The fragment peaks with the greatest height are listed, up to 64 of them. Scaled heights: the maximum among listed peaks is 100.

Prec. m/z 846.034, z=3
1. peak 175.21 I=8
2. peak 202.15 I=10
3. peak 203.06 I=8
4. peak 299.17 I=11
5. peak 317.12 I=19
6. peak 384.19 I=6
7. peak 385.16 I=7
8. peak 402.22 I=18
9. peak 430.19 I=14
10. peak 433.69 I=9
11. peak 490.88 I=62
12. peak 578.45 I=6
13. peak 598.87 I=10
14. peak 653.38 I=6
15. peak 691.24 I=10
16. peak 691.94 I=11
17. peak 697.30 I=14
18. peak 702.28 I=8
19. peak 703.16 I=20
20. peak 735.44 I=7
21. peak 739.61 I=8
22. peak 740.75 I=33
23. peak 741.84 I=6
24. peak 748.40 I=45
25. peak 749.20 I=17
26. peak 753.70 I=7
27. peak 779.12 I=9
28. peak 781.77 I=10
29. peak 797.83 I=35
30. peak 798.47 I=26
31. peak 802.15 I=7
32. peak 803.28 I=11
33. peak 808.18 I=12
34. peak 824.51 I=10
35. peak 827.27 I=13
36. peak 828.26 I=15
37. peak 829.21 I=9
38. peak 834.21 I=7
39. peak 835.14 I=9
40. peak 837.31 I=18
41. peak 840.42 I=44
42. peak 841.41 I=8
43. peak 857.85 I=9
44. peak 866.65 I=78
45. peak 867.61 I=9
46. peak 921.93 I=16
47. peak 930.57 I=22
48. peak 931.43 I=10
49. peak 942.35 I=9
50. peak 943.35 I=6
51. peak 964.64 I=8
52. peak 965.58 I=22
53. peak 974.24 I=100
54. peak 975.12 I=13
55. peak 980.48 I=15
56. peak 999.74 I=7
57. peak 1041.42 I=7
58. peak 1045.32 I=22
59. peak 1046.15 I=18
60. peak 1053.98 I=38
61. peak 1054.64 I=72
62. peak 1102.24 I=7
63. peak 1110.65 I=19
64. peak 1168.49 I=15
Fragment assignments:
- 175.21: y1
- 202.15: b3
- 299.17: b4-H2O
- 317.12: b4
- 402.22: a5
- 430.19: b5
- 433.69: y7(2+)
- 490.88: y8(2+)
- 578.45: b11(2+)
- 691.24: y12(2+)
- 702.28: y6-NH3
- 703.16: y18(3+)
- 740.75: y19(3+)
- 748.40: y13(2+)
- 779.12: b15(2+) or y20(3+)
- 797.83: y14(2+)
- 808.18: y21(3+)
- 840.42: parent-H2O(3+)
- 866.65: y15(2+) or y7
- 930.57: y16(2+)
- 942.35: b9
- 943.35: b9 iso1
- 974.24: y17(2+)
- 980.48: y8
- 1041.42: b10
- 1053.98: y18(2+)
- 1110.65: y19(2+)
- 1168.49: y20(2+)
Sequence: GGSDLC[Carbamidomethyl]SQHVNGQTDNFGNC[Carbamidomethyl]RGR
Probability: 99%
PTMs: carbamidomethylation on C6 and carbamidomethylation on C20
Formula: C98H154N38O38S2
Monoisotopic mass: 2535.0728 Da
Explained intensity: 60%
Bonds covered: 12 of 22
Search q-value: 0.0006
Precursor neutral mass: 2535.080 Da
Order not shown by the fragments: Q8-H9, G12-D15, F17-G22

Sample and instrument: Sample from Sus scrofa domesticus. Recorded for this sample: strain: Duroc; material: seminal plasma extracellular vesicles; method: nano-LC C18, Orbitrap Fusion Lumos, positive mode, data-dependent acquisition. Protein cleavage by trypsin. For these spectra the fragmentation method was HCD. Fragment masses are of low resolution, good to about 0.5 m/z.